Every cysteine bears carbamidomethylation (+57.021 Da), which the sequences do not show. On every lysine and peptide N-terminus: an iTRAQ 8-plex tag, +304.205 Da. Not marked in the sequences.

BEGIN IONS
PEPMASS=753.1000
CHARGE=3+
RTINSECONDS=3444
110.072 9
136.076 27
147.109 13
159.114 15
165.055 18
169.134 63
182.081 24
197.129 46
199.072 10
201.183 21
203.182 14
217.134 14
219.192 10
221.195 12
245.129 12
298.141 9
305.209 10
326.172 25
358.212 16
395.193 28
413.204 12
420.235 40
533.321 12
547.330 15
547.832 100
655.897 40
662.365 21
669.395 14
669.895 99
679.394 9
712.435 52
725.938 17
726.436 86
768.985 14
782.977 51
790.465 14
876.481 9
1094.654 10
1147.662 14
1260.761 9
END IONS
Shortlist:
1. DLEKPFLLPVESVY: 99%
Formula: C93[13C]14H169N21[15N]2O29
Monoisotopic mass: 2256.2867 Da
Precursor mass error: -3.8 ppm
Share of listed intensity explained: 65%
Backbone bonds with an ion: 8 of 13
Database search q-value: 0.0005
Order not shown by the fragments: P5-F6, P9-V13
Fragment ions:
136.08	imm Y
169.13	internal PV-28
182.08	y1
197.13	internal PV
217.13	internal PF-28
245.13	internal PF
305.21	tag ion
326.17	internal PVE
358.21	internal PFL
413.20	internal PVES
420.24	b1
533.32	b2
547.83	b4^2
662.37	b3
669.90	b6^2
726.44	b7^2
782.98	b8^2
1094.65	b4

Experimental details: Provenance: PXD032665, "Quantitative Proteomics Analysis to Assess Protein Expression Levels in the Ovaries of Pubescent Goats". In terms of species, the sample is from Capra hircus. Recorded for this sample: strain: Anhui white goat; material: ovary; itraq mix: prepubertal and pubertal ovaries. The digestion used trypsin. The instrument in this experiment was Q Exactive HF.